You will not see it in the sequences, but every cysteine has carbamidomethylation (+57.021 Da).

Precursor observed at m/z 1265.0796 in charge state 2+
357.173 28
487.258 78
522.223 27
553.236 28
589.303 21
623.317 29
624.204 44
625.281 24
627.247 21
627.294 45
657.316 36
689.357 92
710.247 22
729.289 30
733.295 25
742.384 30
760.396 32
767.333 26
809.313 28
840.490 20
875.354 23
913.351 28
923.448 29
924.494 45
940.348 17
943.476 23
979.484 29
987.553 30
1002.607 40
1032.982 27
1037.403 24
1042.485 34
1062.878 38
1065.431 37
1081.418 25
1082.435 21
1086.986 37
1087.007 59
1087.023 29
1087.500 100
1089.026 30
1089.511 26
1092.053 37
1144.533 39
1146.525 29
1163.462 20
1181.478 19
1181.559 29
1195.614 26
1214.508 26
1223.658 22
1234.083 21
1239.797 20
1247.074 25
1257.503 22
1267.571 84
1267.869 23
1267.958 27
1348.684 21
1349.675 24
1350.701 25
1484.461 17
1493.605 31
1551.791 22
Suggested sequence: DQLPDCYSTTPGGTLYATTPGGTR
ID confidence: 0.90
Modified residues: only the fixed ones; Calculated mass: 2528.1489 Da; Error: -1.7 ppm; Share of listed intensity explained: 29%; Bond coverage: 8 of 23; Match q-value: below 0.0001; Source protein: Eukaryotic translation initiation factor 4E-binding protein 3 (EIF4EBP3, O60516); Position in protein: 14-37; Taxon: Homo sapiens; Neutral mass: 2528.145 Da
Ion assignments:
b3: 357.173
y5: 487.258
y12-NH3 2+: 589.303
y7: 689.357
b6: 729.289
y8-H2O: 742.384
y8: 760.396
y9: 923.448
y21 2+: 1087.007
y21 2+ isotope: 1087.500
b10-H2O: 1163.462
b10: 1181.478
y14: 1348.684
b14: 1493.605

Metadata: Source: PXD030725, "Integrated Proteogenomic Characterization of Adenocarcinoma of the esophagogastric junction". The sample was sourced from Homo sapiens. The digestion used trypsin. The data come from autoflex.